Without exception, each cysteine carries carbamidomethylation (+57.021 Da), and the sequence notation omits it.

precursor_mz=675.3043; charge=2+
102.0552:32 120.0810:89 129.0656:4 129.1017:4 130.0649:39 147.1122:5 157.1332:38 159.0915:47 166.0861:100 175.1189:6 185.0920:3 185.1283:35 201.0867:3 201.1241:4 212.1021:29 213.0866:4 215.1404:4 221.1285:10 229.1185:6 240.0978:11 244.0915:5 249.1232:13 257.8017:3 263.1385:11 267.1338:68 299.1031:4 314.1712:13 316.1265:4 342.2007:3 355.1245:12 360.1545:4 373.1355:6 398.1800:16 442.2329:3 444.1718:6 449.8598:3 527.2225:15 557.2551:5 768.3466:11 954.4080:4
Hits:
- IAEQDPNWETF [near certain, 99%]
Molecular formula: C61H84N14O21
Calculated mass: 1348.5935 Da
Precursor mass error: +0.4 ppm
Intensity explained: 82%
Cleavages seen: 7 of 10
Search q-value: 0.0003
Protein: Methyl-accepting chemotaxis protein II (tar, P07017)
Position in protein: 543-553
Organism: Escherichia coli
Order taken from the database: I1-A2, P6-N7, W8-E9
Matched peaks: imm(E) 102.06 | imm(F) 120.08 | a2 157.13 | imm(W) 159.09 | y1 166.09 | int. DP-CO 185.09 | b2 185.13 | int. AE 201.09 | int. PN 212.10 | int. DP 213.09 | int. QD 244.09 | y2-H2O 249.12 | y2 267.13 | b3 314.17 | int. WE 316.13 | int. EQD-H2O 355.12 | int. EQD 373.14 | int. PNW 398.18 | b4 442.23 | int. AEQD 444.17 | int. PNWE 527.22 | b5 557.26 | b7 768.35

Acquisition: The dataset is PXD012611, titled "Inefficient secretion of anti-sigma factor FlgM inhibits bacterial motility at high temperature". Sample from Escherichia coli. Conditions of this sample: run type: fraction series; material: cells; pool: peptides of all growth temperatures (37°C and 42°C); extract: high pH reversed-phase peptide fraction. The protease used was trypsin. MS/MS acquired on Q Exactive.